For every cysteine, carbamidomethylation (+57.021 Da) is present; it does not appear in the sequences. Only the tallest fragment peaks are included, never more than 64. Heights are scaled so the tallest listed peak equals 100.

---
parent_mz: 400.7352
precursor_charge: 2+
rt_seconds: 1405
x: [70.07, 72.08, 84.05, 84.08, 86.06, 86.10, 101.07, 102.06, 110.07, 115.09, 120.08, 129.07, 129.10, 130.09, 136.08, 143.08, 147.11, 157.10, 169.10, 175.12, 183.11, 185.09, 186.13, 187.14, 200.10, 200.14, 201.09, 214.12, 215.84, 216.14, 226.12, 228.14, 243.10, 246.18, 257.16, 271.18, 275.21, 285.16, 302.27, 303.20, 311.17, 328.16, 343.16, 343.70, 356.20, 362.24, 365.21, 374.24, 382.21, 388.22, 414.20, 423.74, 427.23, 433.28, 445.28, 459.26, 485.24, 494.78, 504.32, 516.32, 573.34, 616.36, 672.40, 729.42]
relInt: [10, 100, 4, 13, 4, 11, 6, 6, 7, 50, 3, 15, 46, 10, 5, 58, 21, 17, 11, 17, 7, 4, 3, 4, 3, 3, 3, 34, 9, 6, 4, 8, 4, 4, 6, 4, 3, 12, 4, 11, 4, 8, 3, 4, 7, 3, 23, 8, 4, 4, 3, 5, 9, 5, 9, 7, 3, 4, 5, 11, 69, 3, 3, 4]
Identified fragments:
147.11	y1 +K
246.18	y2 +V
303.20	y3 +G
374.24	y4 +A
445.28	y5 +A
516.32	y6 +A
573.34	y7 +G
672.40	y8 +V
729.42	y9 +G
365.21	y9++
129.07	b2 +AG
228.14	b3 +V
285.16	b4 +G
356.20	b5 +A
427.23	b6 +A
129.10	y1-H2O
130.09	y1-NH3
101.07	a2
200.14	a3
257.16	a4
157.10	internal GV
200.10	internal GAA
72.08	imm V
84.08	imm K-NH3
Sequence: AGVGAAAGVK - 0.99
Molecular formula: C34H61N11O11
Theoretical neutral mass: 799.4552 Da
Precursor mass error: +0.8 ppm
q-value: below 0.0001
Protein: Uncharacterized protein (Esi_0015_0135, D8LFM2)
Position in protein: 512-521
Stretches of unproven order: none
Likely interfering peptide: AAAAAAAEAAASKK, 3+, precursor 401.22. Ions: b2 143.08, b3 214.12, y2 275.21, y3 362.24, y4 433.28, y5 504.32

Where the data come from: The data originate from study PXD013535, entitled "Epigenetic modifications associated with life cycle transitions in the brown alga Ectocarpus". Species of origin: Ectocarpus siliculosus. Recorded for this sample: strain: Ec32; material: histones from isolated nuclei; extract: acid-extracted histones, SDS-PAGE gel band, protease digest. Proteolysis: trypsin. Fragmentation was carried out by HCD, with Q Exactive HF-X as the instrument.